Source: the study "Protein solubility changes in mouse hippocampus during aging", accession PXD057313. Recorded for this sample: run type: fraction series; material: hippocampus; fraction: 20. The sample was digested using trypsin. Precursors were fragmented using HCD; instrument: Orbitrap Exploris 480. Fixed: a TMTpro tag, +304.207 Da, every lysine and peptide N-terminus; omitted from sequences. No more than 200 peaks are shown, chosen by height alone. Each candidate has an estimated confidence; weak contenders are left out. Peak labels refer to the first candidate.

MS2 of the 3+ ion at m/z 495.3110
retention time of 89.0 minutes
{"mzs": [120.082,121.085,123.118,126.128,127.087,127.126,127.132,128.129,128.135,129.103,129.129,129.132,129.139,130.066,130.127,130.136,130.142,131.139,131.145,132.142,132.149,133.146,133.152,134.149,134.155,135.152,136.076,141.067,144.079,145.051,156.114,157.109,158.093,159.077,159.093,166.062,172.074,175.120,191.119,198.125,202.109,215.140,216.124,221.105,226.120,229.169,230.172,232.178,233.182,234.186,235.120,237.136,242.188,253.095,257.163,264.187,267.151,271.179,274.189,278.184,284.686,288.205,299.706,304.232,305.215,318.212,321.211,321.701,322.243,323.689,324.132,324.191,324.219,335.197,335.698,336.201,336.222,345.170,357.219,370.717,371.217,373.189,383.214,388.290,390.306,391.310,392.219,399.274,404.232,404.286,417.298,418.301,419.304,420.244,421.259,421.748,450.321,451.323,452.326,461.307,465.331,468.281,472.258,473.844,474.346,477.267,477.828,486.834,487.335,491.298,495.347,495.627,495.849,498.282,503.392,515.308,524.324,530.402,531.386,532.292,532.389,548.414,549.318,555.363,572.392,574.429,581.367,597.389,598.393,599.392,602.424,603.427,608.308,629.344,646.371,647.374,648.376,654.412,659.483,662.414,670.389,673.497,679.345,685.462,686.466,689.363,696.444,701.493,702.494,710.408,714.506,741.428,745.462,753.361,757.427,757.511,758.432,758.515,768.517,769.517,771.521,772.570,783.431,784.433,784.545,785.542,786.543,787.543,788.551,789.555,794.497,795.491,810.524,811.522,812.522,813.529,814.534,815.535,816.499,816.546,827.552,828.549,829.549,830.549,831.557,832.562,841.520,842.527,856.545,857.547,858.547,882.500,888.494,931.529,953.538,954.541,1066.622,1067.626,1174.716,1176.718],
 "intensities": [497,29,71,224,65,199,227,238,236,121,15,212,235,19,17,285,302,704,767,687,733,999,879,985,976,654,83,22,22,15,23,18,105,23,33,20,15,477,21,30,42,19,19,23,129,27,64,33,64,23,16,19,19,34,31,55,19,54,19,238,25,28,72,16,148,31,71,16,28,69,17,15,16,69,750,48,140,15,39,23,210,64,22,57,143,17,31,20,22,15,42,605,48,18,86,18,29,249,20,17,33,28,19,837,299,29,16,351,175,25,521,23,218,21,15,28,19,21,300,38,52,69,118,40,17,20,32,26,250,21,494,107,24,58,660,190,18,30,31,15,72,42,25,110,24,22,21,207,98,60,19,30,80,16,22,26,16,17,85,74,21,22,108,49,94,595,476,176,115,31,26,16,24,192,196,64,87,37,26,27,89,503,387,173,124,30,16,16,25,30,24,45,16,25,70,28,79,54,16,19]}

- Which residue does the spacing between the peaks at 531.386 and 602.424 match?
  The two peaks differ by 71.038; this matches alanine (A), residue mass 71.037.

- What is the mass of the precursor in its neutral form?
  1482.911 Da [(m/z − 1.00728) × 3].

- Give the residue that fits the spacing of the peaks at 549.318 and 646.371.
  The interval measures 97.053 and matches proline (P), residue mass 97.053.

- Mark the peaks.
  175.12 y1 +R
274.19 y2 +V
421.26 y3 +F
549.32 y4 +Q
646.37 y5 +P
323.69 y5++
783.43 y6 +H
392.22 y6++
882.50 y7 +V
953.54 y8 +A
1066.62 y9 +I
418.30 b1 +I
531.39 b2 +I
602.42 b3 +A
701.49 b4 +V
157.11 y1-H2O
158.09 y1-NH3
257.16 y2-NH3
404.23 y3-NH3
532.29 y4-NH3
629.34 y5-NH3
390.31 a1
503.39 a2
574.43 a3
673.50 a4
373.19 internal-PQF
472.26 internal-PQFV
120.08 immonium F
305.22 whole tag
126.13 tag reporter
127.13 tag reporter
127.13 tag reporter
128.13 tag reporter
128.14 tag reporter
129.13 tag reporter
129.13 tag reporter
129.14 tag reporter
130.14 tag reporter
130.14 tag reporter
131.14 tag reporter
131.15 tag reporter
132.14 tag reporter
132.15 tag reporter
133.15 tag reporter
133.15 tag reporter
134.15 tag reporter
134.16 tag reporter
135.15 tag reporter
121.09 immonium F M+1
324.19 y5++ M+1
391.31 a1 M+1
419.30 b1 M+1
532.39 b2 M+1
603.43 b3 M+1
647.37 y5 M+1
648.38 y5 M+2
702.49 b4 M+1
784.43 y6 M+1
954.54 y8 M+1
1067.63 y9 M+1

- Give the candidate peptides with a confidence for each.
  IIAVHPQFVR
Probability: 99%

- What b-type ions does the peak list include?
  b1, b2, b3 and b4.

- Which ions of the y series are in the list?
  y1, y2, y3, y4, y5, y6, y7, y8 and y9.

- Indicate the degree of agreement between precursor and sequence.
  The calculated value is m/z 495.3071, and the resulting error is +7.8 ppm.

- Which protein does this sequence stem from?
  Vacuolar protein sorting-associated protein 41 homolog (Vps41, Q5KU39), residues 128 to 137.